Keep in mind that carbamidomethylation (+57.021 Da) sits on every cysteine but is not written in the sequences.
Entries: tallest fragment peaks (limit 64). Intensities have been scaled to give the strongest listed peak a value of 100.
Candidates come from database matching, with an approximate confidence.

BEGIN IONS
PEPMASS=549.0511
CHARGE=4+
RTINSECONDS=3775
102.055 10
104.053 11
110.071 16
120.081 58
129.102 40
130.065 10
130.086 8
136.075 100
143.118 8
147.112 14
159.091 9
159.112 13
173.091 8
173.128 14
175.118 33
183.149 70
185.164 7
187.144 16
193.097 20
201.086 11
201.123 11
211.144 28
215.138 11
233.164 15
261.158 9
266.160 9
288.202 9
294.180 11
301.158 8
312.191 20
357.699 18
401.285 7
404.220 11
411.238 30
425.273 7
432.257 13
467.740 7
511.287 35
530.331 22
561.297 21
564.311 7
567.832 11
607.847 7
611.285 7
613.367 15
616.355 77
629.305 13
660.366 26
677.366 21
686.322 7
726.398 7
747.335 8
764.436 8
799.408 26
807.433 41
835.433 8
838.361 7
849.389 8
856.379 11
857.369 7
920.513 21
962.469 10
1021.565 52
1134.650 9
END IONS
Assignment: KHSQ[Deamidated]FIGYPITLFVEKER, probability 0.90
PTMs: deamidation on Q4; Formula: C103H157N25O28; Intensity explained: 69%; Cleavages seen: 13 of 17; Protein match: Heat shock protein HSP 90-alpha (HSP90AA1, P07900); Protein positions: 209-226; Species: Homo sapiens; Stretches of unproven order: K1-H2, S3-F5, K16-E17
Ion assignments: imm Y at 136.075; y10^2 at 616.355; internal PI-CO at 183.149; imm F at 120.081; y8 at 1021.565; y6 at 807.433; y8^2 at 511.287; y1 at 175.118; y10^3 at 411.238; internal PI at 211.144; y5 at 660.366; b7 at 799.408; y4 at 561.297; y7 at 920.513; internal PIT at 312.191; internal IT-CO at 187.144; imm H at 110.071; internal FI-CO at 233.164; b5 at 629.305; y3 at 432.257; internal PIT-H2O at 294.180; internal IT at 215.138; y9^2 at 567.832; y6^2 at 404.220; b8 at 962.469; imm E at 102.055; internal FI at 261.158; b2 at 266.160; y9 at 1134.650; internal PITL at 425.273; y12^2 at 726.398; y10-NH3^2 at 607.847

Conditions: The sample comes from Homo sapiens. Conditions of this sample: material: ejaculated spermatozoa. Cleavage enzyme: trypsin. Spectra were acquired by HCD fragmentation.